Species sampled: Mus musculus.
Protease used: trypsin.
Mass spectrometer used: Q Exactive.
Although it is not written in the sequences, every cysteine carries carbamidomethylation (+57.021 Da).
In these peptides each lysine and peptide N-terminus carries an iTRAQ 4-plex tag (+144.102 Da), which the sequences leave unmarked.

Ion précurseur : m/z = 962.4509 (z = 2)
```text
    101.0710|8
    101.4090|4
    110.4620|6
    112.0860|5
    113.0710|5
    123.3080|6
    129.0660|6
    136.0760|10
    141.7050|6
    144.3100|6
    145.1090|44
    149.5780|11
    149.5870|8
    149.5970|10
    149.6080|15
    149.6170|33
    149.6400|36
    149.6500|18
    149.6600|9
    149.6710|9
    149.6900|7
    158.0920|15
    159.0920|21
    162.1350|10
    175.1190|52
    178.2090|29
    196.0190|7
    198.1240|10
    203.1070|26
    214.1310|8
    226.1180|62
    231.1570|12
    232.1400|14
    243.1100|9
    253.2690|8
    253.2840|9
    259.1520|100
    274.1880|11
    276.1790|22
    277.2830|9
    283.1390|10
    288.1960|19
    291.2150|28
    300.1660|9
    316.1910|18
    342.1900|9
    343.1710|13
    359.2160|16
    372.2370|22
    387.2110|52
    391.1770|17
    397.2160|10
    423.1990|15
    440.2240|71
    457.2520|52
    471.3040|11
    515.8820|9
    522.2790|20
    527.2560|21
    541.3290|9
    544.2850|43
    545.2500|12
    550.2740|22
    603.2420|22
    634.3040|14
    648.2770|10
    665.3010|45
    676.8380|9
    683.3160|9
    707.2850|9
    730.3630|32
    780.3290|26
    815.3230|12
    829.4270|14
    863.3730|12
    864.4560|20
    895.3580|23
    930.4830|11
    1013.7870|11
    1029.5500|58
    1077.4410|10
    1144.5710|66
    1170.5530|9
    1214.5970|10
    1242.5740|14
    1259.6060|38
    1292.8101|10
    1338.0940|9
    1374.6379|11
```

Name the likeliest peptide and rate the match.
NQYDN(deam)DVTVWSPQGR [confident]

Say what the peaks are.
m/z 175.1190: y1
m/z 232.1400: y2
m/z 457.2520: y4
m/z 544.2850: y5
m/z 730.3630: y6
m/z 829.4270: y7
m/z 930.4830: y8
m/z 1029.5500: y9
m/z 1144.5710: y10
m/z 1259.6060: y11
m/z 1374.6379: y12
m/z 259.1520: b1
m/z 387.2110: b2
m/z 550.2740: b3
m/z 665.3010: b4
m/z 780.3290: b5
m/z 895.3580: b6
m/z 158.0920: y1-NH3
m/z 214.1310: y2-H2O
m/z 342.1900: y3-H2O
m/z 343.1710: y3-NH3
m/z 440.2240: y4-NH3
m/z 527.2560: y5-NH3
m/z 1242.5740: y11-NH3
m/z 648.2770: b4-NH3
m/z 231.1570: a1
m/z 359.2160: a2
m/z 522.2790: a3
m/z 198.1240: int. PQ-CO
m/z 226.1180: int. PQ
m/z 283.1390: int. PQG
m/z 101.0710: imm Q
m/z 112.0860: imm R-NH3
m/z 136.0760: imm Y
m/z 159.0920: imm W
m/z 145.1090: cleaved tag

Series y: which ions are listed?
y1, y2, y4, y5, y6, y7, y8, y9, y10, y11 and y12.